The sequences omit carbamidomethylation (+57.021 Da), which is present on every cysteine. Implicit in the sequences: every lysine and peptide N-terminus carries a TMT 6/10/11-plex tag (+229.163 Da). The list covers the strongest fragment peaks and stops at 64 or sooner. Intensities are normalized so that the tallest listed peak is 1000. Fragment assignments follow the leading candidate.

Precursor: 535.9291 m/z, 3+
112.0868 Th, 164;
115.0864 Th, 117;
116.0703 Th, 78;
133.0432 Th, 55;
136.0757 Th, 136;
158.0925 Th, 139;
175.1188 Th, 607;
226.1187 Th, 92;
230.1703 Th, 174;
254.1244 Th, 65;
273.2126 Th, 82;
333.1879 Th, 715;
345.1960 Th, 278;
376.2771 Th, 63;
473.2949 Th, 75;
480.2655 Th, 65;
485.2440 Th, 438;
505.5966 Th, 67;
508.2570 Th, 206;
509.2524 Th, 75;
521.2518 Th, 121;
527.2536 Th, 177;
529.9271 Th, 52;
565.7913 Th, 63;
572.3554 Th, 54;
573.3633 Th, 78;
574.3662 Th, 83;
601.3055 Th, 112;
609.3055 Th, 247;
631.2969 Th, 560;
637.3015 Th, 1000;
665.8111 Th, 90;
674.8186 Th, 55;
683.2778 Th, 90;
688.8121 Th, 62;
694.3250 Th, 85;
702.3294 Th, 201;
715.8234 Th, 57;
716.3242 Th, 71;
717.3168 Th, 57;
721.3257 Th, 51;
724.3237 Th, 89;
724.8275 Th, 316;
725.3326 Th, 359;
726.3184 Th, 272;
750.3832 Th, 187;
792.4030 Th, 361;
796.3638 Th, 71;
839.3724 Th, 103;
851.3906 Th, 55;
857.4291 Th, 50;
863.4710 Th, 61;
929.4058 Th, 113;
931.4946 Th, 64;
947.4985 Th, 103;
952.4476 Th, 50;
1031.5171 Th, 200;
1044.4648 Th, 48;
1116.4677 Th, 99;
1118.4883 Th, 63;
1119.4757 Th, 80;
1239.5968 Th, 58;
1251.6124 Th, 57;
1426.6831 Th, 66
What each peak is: none made
Candidate peptides: none found
Observed mass: 1604.765 Da

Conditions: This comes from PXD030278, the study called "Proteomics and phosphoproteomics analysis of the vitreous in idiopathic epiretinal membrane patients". The sample comes from Homo sapiens. The sample: material: vitreous humor. Digested with trypsin. Acquisition: HCD on Orbitrap Exploris 480.